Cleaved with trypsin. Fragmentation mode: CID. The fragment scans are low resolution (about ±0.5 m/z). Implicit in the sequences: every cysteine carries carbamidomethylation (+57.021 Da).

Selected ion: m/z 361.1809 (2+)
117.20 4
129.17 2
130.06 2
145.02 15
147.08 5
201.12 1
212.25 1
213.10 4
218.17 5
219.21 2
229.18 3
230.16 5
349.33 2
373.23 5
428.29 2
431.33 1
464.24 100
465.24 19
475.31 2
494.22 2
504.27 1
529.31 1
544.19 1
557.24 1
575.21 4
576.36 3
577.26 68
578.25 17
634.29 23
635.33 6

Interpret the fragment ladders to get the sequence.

The precursor's neutral mass is 720.347 Da, given m/z 361.1809 and charge 2+.

For the y series, read from the C-terminus and start from water plus a proton (19.018):
y1 147.08: +128.06 = K/Q
y2 218.17: +71.09 = A
y4 464.24: +246.07 = a gap that fits D + M, or F + V, or M(+15.99) + V (order open)
y5 577.26: +113.02 = L/I
y6 634.29: +57.03 = G
The whole peptide (MH+) lies 87.06 above the last y ion, matching S

b series from the N-terminal end, starting value H+ (1.007):
b2 145.02: +144.01 = a gap that fits G + S (order open)
b4 373.23: +228.21 = a gap that fits D + L/I, or E + V, or M + P, or N + N (order open)
b6 575.21: +201.98 = a gap that fits A + M, or D + S, or T + T (order open)
From: last b ion; to: whole peptide (MH+ - H2O); difference: 128.13 = K/Q

b 373.23 plus y 464.24 differs from the neutral mass plus two protons by 115.11 = D
b 373.23 plus y 218.17 differs from the neutral mass plus two protons by 130.96 = M

Matched peptide: SGIDMAK. Calculated mass: 720.348 Da. These steps cannot tell L from I or K from Q.

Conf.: very high
Assignments: a2 = 117.20, y1-H2O = 129.17, y1-NH3 = 130.06, b2 = 145.02, y1 = 147.08, y2 = 218.17, a3 = 230.16, b4 = 373.23, y4 = 464.24, y4 iso1 = 465.24, b6-H2O = 557.24, b6 = 575.21, y5 = 577.26, y5 iso1 = 578.25, y6 = 634.29, y6 iso1 = 635.33